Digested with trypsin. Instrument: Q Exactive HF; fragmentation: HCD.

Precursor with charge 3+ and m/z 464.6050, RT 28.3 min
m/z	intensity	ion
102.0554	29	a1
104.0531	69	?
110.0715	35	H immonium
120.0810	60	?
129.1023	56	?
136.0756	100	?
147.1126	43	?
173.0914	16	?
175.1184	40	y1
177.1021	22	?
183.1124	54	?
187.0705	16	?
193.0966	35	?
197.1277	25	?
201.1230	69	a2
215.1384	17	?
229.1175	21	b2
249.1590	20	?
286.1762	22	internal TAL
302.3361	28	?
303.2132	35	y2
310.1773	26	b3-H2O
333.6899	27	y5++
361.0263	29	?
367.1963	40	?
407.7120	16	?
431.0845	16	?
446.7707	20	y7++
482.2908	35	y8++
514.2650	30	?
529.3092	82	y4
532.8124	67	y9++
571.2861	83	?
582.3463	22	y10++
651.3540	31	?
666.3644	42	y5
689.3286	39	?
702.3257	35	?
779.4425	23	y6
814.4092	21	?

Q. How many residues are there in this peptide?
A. 12 residues in total.

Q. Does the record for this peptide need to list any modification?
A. No, nothing to report.

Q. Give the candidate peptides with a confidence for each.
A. EVVTALLHPEKR
Reliability: high, 99%
Looks chimeric with: KLC(cam)TGEMGFGYK (3+), giving y1 147.1126, y3 367.1963, y4 514.2650, y5 571.2861, b6 689.3286, y6 702.3257